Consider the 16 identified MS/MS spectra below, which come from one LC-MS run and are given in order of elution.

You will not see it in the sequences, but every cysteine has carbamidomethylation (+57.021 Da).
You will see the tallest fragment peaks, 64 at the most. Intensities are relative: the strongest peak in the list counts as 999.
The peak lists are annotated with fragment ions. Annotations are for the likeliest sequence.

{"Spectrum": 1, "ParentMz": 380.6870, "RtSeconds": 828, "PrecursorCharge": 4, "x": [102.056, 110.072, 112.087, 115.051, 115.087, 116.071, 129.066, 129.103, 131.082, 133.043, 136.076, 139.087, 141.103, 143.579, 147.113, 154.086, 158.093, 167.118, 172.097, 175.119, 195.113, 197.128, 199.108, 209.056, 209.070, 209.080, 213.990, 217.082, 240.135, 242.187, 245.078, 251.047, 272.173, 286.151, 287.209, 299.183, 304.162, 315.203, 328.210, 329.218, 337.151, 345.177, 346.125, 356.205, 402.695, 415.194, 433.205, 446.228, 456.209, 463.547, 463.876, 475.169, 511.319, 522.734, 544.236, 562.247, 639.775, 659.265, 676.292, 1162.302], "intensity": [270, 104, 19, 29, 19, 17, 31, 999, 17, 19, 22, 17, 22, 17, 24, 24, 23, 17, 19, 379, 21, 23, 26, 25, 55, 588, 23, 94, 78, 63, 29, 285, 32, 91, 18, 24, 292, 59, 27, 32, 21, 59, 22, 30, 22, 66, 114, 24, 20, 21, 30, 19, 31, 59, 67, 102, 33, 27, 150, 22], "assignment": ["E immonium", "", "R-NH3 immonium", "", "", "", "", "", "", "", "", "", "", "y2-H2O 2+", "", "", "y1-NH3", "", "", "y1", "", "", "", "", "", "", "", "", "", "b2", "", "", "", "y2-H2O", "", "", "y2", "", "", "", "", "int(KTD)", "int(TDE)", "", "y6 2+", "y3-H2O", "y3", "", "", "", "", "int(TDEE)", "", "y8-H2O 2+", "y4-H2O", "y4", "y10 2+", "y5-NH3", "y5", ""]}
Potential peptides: {"LKTDEEKNEEER": 0.98}
Calculated mass: 1518.7162 Da | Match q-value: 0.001 | Neutral mass: 1518.719 Da | Residues the ladder does not order: L1-K2, T3-E6

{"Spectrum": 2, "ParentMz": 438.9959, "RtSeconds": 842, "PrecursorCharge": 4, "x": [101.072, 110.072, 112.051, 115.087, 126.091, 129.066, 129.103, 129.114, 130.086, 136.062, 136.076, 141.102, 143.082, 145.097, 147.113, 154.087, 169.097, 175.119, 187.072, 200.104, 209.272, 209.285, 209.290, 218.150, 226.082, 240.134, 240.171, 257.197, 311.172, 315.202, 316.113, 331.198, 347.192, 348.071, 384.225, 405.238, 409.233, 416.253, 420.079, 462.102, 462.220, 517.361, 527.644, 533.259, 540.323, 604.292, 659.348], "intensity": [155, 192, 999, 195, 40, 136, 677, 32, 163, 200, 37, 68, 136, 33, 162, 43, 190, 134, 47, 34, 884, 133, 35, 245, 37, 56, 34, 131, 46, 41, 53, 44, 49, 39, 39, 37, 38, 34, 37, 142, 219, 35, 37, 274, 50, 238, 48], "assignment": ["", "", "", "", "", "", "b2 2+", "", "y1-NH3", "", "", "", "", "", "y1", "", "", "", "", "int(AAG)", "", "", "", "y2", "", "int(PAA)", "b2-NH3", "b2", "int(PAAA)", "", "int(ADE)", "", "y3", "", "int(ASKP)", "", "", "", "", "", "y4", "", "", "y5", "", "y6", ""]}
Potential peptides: {"KKPAASKPAAAGAAADEAK": 0.90}
Calculated mass: 1751.9530 Da | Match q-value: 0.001 | Neutral mass: 1751.954 Da | Residues the ladder does not order: P3-A13

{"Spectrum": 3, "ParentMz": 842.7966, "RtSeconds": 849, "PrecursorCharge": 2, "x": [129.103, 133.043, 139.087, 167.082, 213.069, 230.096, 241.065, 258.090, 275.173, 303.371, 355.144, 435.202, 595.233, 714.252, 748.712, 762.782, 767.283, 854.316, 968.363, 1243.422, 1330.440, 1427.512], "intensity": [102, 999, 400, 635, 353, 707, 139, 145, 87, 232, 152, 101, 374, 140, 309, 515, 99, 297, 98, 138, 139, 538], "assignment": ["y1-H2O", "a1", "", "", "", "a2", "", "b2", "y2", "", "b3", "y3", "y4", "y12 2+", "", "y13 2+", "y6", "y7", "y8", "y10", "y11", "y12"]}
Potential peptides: {"CPPSDCNSGDCCQK": 0.99}
Calculated mass: 1683.5746 Da | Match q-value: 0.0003 | Neutral mass: 1683.579 Da | Residues the ladder does not order: D5-C6, G9-D10, Q13-K14

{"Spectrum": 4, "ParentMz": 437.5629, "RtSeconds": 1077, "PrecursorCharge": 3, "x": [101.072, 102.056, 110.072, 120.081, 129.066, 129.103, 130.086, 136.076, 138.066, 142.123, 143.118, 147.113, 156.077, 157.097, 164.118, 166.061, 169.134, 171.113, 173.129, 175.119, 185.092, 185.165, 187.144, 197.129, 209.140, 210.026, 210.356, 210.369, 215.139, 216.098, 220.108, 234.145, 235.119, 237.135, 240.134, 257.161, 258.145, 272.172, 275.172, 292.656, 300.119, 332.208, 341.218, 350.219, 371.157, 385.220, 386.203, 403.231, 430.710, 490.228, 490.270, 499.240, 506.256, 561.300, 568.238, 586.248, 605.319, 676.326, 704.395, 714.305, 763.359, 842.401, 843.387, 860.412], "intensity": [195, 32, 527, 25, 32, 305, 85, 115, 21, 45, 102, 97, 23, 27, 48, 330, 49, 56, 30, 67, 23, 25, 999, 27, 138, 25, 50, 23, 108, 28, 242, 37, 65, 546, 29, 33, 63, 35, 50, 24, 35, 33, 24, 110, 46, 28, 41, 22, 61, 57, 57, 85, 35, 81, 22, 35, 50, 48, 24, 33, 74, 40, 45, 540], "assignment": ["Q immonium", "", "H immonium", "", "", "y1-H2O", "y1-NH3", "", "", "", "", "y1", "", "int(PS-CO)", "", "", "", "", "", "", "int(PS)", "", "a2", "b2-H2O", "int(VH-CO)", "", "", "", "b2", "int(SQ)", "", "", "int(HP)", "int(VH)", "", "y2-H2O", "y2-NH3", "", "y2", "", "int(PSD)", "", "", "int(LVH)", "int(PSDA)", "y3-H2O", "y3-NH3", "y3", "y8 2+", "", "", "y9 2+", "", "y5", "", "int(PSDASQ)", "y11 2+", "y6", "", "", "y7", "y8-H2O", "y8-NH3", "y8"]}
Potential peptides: {"TLVHPSDASQQK": 0.99}
Calculated mass: 1309.6626 Da | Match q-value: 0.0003 | Neutral mass: 1309.667 Da | Residues the ladder does not order: A8-S9

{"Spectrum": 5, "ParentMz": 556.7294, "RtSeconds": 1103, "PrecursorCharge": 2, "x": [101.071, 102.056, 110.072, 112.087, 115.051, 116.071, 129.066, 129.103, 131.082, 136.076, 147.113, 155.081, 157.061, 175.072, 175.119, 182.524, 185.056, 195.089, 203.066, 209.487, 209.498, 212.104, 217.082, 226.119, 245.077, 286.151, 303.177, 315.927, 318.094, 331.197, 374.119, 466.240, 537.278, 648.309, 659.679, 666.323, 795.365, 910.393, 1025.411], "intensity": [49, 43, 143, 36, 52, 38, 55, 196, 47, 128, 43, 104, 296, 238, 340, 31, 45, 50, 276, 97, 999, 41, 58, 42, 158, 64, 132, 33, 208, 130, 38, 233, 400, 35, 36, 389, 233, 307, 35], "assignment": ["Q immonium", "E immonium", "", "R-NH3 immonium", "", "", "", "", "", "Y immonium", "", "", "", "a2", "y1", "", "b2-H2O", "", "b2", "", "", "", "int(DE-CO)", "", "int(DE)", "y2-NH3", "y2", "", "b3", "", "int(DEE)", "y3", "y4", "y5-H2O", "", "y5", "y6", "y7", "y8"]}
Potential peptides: {"SDDEEAYQR": 0.99}
Calculated mass: 1111.4418 Da | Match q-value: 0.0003 | Neutral mass: 1111.444 Da | Residues the ladder does not order: none

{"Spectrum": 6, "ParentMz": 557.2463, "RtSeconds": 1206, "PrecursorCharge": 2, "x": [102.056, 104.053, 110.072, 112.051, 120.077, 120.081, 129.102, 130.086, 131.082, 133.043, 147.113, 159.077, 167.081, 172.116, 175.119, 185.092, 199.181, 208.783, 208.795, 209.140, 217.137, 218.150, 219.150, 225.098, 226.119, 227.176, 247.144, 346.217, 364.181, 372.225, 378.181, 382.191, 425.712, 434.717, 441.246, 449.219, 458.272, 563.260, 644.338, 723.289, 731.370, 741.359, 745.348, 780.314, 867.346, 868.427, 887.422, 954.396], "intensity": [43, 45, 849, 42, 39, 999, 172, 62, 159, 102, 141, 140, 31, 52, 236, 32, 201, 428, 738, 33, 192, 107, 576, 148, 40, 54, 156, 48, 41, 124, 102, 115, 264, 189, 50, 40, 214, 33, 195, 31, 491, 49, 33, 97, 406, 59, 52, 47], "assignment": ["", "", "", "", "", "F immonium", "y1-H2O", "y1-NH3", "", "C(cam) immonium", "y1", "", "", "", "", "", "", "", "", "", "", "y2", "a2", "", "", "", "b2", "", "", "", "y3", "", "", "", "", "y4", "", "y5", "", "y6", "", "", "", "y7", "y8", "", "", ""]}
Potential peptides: {"VFSGCNACAK": 0.99}
Calculated mass: 1112.4743 Da | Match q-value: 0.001 | Neutral mass: 1112.478 Da | Residues the ladder does not order: V1-F2

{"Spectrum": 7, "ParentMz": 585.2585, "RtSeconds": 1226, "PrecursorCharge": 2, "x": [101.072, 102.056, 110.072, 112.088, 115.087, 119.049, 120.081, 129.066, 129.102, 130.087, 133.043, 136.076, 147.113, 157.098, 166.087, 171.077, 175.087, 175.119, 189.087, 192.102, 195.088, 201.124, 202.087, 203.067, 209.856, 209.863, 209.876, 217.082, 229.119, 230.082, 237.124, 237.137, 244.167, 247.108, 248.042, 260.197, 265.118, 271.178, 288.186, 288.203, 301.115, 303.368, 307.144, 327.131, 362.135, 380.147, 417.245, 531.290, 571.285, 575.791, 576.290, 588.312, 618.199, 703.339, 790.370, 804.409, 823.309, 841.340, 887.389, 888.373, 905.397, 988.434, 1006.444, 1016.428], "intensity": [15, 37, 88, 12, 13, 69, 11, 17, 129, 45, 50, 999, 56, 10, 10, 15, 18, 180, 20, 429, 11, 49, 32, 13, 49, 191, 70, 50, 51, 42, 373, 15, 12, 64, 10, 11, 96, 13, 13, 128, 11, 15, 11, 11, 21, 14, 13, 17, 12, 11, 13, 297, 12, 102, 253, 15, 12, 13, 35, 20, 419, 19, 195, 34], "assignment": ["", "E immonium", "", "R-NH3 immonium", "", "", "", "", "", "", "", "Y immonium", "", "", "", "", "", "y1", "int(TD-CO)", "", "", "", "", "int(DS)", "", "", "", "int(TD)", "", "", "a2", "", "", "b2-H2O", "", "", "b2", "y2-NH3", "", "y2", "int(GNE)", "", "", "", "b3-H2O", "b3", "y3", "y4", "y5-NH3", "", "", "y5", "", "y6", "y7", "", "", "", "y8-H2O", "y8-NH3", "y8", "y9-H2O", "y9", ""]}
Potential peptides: {"YTDSDGNEIR": 0.99}
Calculated mass: 1168.4996 Da | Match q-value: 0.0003 | Neutral mass: 1168.502 Da | Residues the ladder does not order: none

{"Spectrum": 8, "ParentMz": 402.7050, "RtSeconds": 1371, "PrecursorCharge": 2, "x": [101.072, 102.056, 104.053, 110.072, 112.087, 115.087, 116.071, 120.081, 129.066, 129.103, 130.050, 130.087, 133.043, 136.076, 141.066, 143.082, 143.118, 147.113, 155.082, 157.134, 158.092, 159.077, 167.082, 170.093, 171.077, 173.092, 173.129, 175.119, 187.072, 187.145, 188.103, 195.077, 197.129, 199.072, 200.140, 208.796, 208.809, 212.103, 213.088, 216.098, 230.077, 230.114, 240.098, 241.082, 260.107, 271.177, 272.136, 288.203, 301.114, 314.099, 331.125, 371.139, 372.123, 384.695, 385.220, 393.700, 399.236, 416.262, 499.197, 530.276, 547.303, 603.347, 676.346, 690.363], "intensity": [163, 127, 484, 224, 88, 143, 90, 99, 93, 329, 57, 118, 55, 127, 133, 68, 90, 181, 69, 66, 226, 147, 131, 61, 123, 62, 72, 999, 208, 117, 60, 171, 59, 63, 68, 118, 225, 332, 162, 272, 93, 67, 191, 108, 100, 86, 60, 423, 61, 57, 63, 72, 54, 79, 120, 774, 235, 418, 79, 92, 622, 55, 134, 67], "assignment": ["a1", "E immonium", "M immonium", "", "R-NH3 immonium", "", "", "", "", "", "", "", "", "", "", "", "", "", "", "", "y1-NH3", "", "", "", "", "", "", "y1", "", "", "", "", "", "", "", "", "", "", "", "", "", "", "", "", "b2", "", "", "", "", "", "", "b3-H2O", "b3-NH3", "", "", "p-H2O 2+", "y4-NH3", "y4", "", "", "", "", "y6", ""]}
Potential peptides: {"QMEIAGR": 0.95}
Calculated mass: 803.3960 Da | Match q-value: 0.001 | Neutral mass: 803.395 Da | Residues the ladder does not order: I4-G6

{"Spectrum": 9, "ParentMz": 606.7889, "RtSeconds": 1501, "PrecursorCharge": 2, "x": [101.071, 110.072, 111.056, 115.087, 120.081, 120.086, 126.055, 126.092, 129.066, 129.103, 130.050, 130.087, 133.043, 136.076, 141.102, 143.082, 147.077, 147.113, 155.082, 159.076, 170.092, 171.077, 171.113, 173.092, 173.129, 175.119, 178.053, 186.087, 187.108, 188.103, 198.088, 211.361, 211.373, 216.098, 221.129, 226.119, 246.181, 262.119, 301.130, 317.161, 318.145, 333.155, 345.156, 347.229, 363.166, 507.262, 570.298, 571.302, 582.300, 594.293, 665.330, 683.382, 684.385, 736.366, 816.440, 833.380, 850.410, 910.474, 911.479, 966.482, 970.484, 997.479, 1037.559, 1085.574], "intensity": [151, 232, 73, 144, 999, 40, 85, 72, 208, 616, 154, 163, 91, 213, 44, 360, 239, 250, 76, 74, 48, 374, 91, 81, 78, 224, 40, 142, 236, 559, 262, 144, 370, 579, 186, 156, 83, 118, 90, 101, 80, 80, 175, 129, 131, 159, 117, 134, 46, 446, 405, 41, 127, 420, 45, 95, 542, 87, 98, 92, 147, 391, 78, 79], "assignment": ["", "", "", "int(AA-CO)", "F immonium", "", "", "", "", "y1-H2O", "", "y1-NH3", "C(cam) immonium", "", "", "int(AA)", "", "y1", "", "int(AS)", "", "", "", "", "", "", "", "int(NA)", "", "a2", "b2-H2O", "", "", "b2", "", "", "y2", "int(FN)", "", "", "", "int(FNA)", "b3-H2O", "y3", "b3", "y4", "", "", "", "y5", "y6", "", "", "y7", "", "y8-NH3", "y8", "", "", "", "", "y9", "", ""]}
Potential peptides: {"NTFNAASCTVK": 0.99}
Calculated mass: 1211.5605 Da | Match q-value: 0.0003 | Neutral mass: 1211.563 Da | Residues the ladder does not order: N1-T2

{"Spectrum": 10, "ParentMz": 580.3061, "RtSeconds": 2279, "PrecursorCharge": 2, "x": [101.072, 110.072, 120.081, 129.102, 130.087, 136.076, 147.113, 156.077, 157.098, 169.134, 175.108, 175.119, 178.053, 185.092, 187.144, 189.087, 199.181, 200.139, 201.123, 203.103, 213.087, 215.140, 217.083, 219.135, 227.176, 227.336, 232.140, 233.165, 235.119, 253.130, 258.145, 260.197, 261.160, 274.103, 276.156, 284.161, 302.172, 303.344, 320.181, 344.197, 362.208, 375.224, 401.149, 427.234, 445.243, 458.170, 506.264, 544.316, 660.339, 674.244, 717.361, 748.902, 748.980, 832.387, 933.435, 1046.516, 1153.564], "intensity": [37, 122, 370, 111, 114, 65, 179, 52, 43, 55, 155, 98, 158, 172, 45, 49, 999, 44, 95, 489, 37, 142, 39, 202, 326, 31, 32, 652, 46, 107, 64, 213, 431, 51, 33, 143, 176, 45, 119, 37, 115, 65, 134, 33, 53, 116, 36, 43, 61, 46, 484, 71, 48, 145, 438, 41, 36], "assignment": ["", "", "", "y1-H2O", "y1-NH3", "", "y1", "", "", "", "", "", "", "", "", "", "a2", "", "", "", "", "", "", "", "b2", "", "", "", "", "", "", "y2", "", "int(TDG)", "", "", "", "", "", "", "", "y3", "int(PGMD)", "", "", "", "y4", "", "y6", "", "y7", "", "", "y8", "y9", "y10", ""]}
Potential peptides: {"LLTDGPGMDLK": 0.99}
Calculated mass: 1158.5955 Da | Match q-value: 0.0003 | Neutral mass: 1158.598 Da | Residues the ladder does not order: P6-G7

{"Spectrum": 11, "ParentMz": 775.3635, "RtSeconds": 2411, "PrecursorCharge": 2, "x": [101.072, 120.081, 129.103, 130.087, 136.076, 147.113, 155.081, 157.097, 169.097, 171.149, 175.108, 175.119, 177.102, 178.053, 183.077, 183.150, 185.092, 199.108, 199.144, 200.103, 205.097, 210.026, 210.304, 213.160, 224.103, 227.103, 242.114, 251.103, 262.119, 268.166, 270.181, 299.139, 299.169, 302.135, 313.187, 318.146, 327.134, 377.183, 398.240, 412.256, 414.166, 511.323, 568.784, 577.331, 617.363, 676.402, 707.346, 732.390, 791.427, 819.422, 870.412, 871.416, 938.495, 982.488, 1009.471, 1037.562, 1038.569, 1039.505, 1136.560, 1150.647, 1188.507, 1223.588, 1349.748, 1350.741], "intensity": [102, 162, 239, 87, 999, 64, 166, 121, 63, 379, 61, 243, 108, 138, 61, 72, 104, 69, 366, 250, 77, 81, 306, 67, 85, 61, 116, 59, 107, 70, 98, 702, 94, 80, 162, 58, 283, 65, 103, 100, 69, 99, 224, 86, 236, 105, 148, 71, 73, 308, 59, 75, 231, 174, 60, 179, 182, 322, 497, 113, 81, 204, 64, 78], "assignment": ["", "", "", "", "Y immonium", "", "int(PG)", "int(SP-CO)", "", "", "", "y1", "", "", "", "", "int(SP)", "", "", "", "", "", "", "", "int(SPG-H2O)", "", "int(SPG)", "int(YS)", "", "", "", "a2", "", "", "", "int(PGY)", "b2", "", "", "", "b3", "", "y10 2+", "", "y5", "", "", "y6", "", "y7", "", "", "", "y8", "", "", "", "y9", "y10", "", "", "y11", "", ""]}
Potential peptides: {"YYSPGYSDSLLER": 0.99}
Calculated mass: 1548.7096 Da | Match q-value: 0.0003 | Neutral mass: 1548.712 Da | Residues the ladder does not order: S9-E12

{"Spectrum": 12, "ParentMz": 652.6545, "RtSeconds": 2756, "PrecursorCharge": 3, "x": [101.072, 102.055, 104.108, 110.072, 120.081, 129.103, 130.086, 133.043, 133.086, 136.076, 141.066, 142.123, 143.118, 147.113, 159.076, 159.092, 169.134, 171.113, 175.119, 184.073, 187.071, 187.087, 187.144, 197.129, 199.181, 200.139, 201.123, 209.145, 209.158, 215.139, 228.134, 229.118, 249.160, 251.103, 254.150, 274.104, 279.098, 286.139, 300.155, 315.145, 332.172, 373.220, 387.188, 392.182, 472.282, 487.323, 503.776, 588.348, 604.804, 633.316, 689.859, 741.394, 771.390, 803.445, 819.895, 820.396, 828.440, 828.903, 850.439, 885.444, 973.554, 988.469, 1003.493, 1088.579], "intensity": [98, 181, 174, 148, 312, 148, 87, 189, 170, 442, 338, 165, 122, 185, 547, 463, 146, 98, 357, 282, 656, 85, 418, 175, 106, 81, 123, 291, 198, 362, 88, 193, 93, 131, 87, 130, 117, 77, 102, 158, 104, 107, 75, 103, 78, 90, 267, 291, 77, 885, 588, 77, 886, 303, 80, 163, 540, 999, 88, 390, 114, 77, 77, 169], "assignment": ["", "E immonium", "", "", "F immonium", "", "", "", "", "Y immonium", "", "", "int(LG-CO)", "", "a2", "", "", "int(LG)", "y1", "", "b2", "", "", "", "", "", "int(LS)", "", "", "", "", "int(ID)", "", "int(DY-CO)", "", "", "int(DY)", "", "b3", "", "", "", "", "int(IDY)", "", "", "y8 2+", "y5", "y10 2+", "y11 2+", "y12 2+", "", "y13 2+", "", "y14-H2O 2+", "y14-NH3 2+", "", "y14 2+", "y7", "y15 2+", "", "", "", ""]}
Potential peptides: {"GEIDYLGSDRFDNVLSR": 0.99}
Calculated mass: 1954.9385 Da | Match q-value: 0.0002 | Neutral mass: 1954.942 Da | Residues the ladder does not order: G1-E2, S8-D9, F11-D12, N13-S16

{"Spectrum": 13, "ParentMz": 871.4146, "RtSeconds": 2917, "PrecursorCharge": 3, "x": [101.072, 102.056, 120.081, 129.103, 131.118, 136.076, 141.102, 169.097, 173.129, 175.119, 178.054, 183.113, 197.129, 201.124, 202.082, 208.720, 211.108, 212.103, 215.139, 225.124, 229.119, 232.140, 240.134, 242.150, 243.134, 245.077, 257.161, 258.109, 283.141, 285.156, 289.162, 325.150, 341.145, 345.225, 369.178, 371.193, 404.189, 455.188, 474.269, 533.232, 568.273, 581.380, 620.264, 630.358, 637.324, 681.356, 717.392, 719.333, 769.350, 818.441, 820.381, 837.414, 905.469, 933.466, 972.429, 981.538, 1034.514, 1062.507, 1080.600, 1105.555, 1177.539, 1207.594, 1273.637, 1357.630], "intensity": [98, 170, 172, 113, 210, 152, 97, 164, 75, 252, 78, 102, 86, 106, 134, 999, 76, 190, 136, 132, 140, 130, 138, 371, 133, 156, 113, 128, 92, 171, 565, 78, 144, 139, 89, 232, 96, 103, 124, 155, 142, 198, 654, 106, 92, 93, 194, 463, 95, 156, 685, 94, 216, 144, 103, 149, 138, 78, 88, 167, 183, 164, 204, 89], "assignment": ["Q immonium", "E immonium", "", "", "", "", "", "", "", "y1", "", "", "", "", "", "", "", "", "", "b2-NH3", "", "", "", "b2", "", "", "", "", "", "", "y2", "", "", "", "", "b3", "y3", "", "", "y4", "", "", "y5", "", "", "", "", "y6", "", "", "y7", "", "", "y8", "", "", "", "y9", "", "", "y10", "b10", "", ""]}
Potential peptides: {"LQELQTHLDEVEDELTVSEDNR": 0.99}
Calculated mass: 2611.2249 Da | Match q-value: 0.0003 | Neutral mass: 2611.222 Da | Residues the ladder does not order: L1-Q2, L4-E10, V11-E12

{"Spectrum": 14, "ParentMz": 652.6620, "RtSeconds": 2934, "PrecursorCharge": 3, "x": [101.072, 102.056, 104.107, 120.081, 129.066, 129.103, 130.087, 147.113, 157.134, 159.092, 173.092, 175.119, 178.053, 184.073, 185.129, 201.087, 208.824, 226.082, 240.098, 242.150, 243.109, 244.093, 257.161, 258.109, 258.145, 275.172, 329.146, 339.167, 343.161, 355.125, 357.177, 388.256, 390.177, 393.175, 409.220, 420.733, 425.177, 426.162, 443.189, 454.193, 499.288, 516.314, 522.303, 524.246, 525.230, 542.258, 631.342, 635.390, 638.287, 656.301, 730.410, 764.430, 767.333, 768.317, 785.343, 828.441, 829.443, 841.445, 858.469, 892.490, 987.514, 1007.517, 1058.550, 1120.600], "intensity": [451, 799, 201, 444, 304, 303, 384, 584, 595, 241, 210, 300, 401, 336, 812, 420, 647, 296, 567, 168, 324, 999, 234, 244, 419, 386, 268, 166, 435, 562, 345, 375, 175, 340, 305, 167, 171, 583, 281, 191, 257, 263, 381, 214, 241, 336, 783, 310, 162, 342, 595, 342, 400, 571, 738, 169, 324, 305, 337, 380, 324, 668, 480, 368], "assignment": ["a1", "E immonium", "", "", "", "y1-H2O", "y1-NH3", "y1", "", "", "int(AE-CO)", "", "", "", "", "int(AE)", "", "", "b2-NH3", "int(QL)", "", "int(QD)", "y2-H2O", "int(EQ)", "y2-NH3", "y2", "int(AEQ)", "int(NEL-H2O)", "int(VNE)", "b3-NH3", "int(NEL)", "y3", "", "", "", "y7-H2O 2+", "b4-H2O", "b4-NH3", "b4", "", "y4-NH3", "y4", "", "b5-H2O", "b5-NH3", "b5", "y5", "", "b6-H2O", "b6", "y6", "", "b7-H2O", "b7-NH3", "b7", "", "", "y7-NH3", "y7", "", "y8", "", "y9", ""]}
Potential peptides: {"QQDAVNELAEQVDQLQK": 0.99}
Calculated mass: 1954.9596 Da | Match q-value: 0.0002 | Neutral mass: 1954.964 Da | Residues the ladder does not order: Q1-A4
Likely co-fragmented peptide: LALDQEILAYR, charge 2, m/z 652.87; its peaks: y1 175.12, b2 185.13, y3 409.22, y4 522.30, y5 635.39, y6 764.43, y7 892.49, y8 1007.52, y9 1120.60

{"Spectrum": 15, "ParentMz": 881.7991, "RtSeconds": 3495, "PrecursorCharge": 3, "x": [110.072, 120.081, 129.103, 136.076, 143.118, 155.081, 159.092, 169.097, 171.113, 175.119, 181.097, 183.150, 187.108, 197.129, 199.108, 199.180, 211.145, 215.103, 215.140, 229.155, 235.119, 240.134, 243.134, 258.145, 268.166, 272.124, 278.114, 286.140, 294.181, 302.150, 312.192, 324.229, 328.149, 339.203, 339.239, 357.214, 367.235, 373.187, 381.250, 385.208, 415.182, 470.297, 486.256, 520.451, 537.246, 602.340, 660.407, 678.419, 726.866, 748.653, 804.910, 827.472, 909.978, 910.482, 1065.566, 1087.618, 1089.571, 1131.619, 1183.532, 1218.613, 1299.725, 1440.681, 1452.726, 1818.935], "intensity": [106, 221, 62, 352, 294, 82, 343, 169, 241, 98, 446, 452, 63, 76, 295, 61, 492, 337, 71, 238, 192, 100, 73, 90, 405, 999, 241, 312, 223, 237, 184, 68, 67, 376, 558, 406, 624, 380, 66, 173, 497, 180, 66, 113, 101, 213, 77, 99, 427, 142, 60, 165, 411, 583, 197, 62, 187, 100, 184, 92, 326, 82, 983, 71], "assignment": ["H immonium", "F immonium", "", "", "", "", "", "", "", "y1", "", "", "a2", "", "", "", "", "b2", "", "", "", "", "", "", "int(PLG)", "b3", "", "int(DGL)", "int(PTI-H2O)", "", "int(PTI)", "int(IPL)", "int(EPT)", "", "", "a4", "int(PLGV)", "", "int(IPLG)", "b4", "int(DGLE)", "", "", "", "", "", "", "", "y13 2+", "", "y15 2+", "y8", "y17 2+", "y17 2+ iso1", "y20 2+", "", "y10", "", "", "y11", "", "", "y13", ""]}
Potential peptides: {"VDGLEPTIPLGVPHEFDILTGGNPR": 0.90}
Calculated mass: 2642.3704 Da | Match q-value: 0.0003 | Neutral mass: 2642.375 Da | Residues the ladder does not order: V1-D2, P6-I8, P9-L10, G11-V12, P13-H14, F16-D17, I18-P24

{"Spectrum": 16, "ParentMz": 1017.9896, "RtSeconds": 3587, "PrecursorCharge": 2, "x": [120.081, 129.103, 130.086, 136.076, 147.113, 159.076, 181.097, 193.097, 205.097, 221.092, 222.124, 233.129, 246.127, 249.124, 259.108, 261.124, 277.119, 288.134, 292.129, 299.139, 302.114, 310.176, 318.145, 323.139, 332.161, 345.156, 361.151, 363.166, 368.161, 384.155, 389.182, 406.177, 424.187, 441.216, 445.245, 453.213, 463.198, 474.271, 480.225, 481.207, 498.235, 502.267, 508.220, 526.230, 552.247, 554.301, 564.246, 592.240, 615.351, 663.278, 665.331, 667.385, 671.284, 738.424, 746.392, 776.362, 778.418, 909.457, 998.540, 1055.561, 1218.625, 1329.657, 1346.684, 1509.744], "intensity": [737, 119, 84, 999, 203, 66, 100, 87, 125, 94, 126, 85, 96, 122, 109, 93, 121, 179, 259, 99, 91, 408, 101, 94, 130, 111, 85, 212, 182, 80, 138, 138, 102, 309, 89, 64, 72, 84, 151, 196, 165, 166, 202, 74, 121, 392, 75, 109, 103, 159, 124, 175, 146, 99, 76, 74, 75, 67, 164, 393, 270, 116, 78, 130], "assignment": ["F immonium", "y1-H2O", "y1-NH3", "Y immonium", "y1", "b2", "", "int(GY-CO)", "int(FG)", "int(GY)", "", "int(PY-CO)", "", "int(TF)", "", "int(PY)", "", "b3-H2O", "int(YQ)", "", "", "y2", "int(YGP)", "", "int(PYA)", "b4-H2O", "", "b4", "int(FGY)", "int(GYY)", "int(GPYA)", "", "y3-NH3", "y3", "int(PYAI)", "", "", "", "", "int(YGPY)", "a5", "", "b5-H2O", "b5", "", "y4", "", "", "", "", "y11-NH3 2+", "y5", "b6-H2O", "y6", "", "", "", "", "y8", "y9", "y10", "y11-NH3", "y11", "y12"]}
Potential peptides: {"GTFGYYQYGPYAILMYK": 0.99}
Calculated mass: 2033.9597 Da | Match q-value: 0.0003 | Neutral mass: 2033.965 Da | Residues the ladder does not order: G1-T2, F3-G4, P10-Y11

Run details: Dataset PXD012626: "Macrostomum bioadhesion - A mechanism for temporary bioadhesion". The specimen is from Macrostomum lignano. The study identifies the proteins behind temporary adhesion in the flatworm Macrostomum lignano. Adhesive footprints from intact and tail-amputated worms, deglycosylated tail tissue, and lectin PNA pull-downs with blocked-lectin controls were analysed by LC-MS/MS after digestion with different proteases. Experimental condition: strain: DV1; material: tail tissue; extract: deglycosylated. Protease: trypsin. How were the spectra acquired? On Q Exactive, using HCD.